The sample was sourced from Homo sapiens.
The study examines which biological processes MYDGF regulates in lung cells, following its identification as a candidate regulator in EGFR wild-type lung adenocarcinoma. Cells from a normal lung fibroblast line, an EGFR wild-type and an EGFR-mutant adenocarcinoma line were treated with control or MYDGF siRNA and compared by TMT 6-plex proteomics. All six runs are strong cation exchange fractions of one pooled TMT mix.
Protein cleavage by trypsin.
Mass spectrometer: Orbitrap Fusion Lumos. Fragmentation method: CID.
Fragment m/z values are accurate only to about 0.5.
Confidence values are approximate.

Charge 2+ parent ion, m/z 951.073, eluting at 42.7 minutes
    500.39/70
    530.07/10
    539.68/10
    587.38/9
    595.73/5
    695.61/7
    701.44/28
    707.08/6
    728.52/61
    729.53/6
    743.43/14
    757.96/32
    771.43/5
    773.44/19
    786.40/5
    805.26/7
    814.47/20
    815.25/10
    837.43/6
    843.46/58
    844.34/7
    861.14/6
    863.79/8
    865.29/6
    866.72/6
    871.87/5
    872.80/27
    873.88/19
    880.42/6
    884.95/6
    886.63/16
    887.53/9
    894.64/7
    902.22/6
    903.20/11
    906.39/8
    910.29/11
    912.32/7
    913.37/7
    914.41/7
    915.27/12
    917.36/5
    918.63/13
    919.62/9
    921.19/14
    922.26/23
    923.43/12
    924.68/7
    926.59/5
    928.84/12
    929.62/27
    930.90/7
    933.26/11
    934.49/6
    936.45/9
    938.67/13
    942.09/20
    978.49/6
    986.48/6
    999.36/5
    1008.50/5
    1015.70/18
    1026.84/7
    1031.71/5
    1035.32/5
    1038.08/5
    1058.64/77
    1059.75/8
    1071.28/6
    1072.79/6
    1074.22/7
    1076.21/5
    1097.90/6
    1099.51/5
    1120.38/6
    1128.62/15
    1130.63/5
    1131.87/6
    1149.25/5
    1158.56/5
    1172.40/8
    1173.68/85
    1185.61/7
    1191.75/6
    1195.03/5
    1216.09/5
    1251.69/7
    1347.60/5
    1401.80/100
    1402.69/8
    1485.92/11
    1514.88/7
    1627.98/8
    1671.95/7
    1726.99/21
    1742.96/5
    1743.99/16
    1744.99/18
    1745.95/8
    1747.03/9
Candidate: [TMT6plex]-WK[TMT6plex]LGDDIDLIVR, probability 99%
Chemical formula: C82[13C]8H147N19[15N]2O23
Intensity explained: 54%
Cleavages seen: 9 of 11
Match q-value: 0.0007
Protein match: Eukaryotic translation initiation factor 3 subunit D (EIF3D, O15371)
Species: Homo sapiens
Fragment annotation:
mz,ion
500.39,y4
728.52,y6
843.46,y7
1015.70,y9
1128.62,y10
1485.92,y11
743.43,y11++
773.44,b2
886.63,b3
1058.64,b5
1173.68,b6
587.38,b6++
1401.80,b8
701.44,b8++
1514.88,b9
757.96,b9++
1627.98,b10
814.47,b10++
1726.99,b11
926.59,b4-NH3
942.09,precursor-H2O++
729.53,y6 isotope
844.34,y7 isotope
887.53,b3 isotope
1059.75,b5 isotope
1402.69,b8 isotope